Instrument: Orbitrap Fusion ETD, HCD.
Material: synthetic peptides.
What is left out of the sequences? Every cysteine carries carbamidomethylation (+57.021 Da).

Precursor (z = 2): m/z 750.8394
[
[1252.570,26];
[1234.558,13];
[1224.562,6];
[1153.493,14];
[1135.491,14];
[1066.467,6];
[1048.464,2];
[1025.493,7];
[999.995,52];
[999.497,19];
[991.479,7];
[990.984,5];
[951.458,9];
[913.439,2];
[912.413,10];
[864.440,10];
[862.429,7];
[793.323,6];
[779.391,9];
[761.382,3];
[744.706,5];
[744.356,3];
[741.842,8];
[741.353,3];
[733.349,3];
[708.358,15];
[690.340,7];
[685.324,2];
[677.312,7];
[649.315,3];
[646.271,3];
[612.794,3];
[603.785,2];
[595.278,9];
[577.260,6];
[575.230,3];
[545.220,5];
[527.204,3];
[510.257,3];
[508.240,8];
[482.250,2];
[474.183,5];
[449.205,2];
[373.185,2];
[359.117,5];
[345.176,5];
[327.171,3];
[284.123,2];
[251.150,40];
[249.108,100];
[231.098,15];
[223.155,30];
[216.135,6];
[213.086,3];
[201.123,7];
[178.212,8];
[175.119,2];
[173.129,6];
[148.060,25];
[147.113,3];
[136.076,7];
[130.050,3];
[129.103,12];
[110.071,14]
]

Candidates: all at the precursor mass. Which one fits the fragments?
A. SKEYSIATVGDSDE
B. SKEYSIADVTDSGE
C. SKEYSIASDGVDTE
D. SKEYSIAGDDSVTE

D, sequence SKEYSIAGDDSVTE. In terms of matched b and y ions, the counts are 9 for A, 9 for B, 11 for C and 15 for D.

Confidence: near certain
Fragment annotation: 148.060 -> y1, 249.108 -> y2, 793.323 -> y8, 216.135 -> b2, 345.176 -> b3, 508.240 -> b4, 595.278 -> b5, 708.358 -> b6, 779.391 -> b7, 951.458 -> b9, 1066.467 -> b10, 1153.493 -> b11, 577.260 -> b11 2+, 1252.570 -> b12, 677.312 -> b13 2+, 130.050 -> y1-H2O, 231.098 -> y2-H2O, 327.171 -> b3-H2O, 690.340 -> b6-H2O, 761.382 -> b7-H2O, 1048.464 -> b10-H2O, 1135.491 -> b11-H2O, 1234.558 -> b12-H2O, 1224.562 -> a12, 741.842 -> parent-H2O 2+, 173.129 -> internal-SI-CO, 201.123 -> internal-SI, 359.117 -> internal-AGDD, 136.076 -> immonium Y